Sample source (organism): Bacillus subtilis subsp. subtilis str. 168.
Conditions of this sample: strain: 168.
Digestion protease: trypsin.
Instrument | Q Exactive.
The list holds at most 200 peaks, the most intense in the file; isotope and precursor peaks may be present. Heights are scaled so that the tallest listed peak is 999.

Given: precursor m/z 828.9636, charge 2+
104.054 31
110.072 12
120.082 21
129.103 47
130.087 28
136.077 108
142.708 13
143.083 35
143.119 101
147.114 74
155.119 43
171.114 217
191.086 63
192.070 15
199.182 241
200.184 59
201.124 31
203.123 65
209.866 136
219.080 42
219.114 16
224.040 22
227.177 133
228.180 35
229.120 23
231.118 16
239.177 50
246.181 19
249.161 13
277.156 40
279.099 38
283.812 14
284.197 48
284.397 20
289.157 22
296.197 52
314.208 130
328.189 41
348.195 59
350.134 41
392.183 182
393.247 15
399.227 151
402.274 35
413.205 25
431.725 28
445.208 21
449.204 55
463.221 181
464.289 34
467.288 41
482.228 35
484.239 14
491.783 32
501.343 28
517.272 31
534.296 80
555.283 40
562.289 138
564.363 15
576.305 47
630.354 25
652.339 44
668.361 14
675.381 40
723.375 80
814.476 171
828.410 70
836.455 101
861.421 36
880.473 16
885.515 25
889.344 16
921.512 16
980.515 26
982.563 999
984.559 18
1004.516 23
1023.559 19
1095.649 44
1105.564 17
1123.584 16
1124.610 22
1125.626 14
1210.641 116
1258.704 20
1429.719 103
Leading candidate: AVLDYLPAPTDVAAIK (99%)
Formula: C77H125N17O23
Theoretical neutral mass: 1655.9134 Da
Mass error: -0.5 ppm
Matched intensity: 55%
Protein: Elongation factor G (fusA, P80868)
Organism: Bacillus subtilis
Measured neutral mass: 1655.913 Da
Termini: one end was not made by the enzyme
Order taken from the database: A1-V2, P9-D11, A13-I15
Assigned peaks: 147.11: y1 +K; 402.27: y4 +AAI; 501.34: y5 +V; 814.48: y8 +PTD; 885.52: y9 +A; 982.56: y10 +P; 491.78: y10++; 1095.65: y11 +L; 1258.70: y12 +Y; 171.11: b2 +AV; 284.20: b3 +L; 399.23: b4 +D; 562.29: b5 +Y; 675.38: b6 +L; 129.10: y1-H2O; 130.09: y1-NH3; 314.21: y3-NH3; 1023.56: b10-H2O; 143.12: a2; 534.30: a5; 143.08: int AA; 201.12: int LD-CO; 229.12: int LD; 249.16: int YL-CO; 277.16: int YL; 279.10: int DY; 328.19: int VLD; 392.18: int LDY; 413.21: int PTDV; 482.23: int PAPTD; 555.28: int PTDVAA; 136.08: Imm-Y